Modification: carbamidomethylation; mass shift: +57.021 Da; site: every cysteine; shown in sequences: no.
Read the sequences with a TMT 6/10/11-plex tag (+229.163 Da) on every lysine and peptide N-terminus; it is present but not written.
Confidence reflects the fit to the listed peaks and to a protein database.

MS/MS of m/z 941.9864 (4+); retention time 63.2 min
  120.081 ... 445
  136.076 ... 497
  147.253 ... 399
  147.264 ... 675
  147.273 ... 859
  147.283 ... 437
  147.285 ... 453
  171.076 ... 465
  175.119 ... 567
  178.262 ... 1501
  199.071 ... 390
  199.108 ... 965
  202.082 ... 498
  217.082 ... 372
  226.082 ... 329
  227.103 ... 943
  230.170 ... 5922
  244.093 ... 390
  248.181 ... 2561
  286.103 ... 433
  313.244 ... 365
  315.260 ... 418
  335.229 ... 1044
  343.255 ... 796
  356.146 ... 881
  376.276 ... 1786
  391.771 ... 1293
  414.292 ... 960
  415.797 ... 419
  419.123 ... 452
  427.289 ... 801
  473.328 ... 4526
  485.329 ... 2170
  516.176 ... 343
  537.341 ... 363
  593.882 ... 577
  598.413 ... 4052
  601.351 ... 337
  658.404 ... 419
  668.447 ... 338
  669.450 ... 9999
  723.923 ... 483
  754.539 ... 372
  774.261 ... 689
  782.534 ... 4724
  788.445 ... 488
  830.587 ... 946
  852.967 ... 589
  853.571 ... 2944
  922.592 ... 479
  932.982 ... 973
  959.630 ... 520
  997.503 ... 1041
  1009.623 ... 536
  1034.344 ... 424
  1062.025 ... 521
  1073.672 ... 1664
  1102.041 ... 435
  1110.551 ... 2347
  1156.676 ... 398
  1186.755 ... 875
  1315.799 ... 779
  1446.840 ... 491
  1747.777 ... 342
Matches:
#1 LAALALASSENSSTPEECEEMEINEKPK | very strong, 99%
Chemical formula: C151[13C]12H269N36[15N]3O57S2 | Error: +1.6 ppm | Residues the ladder does not order: S8-E10, N11-T14
Explained peaks: {"669.450": "b5", "230.170": "tag ion", "782.534": "b6", "473.328": "y2", "598.413": "b4", "853.571": "b7", "1110.551": "y14^2", "485.329": "b3", "376.276": "y1", "1073.672": "y5", "997.503": "y12^2", "932.982": "y11^2", "199.108": "internal-TP", "414.292": "b2", "830.587": "y3", "227.103": "internal-PE", "356.146": "internal-PEE", "1186.755": "y6", "343.255": "b1", "1315.799": "y7", "774.261": "internal-PEECEE", "852.967": "y10^2", "593.882": "y6^2", "1009.623": "b9-H2O", "1062.025": "y13^2", "959.630": "y4", "202.082": "internal-NS", "1446.840": "y8", "788.445": "y9^2", "723.923": "y8^2", "922.592": "b8-H2O", "419.123": "internal-EEC", "1102.041": "y14-NH3^2", "658.404": "y7^2", "415.797": "y3^2", "315.260": "a1", "1156.676": "b10", "199.071": "internal-SE-H2O", "244.093": "internal-EN", "217.082": "internal-SE", "754.539": "a6", "537.341": "y5^2", "516.176": "internal-PEEC", "601.351": "internal-NEK", "226.082": "internal-EN-H2O"}

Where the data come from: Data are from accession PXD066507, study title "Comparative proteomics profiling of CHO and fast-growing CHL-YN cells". Source species: Cricetulus griseus. Recorded for this sample: tmt channels: CHO-K1-IgG cells, CHL-YN-IgG cells, lung tissue (triplicates); fraction: 12. The digesting enzyme was trypsin. Fragmentation was carried out by HCD, with Orbitrap Fusion Lumos as the instrument.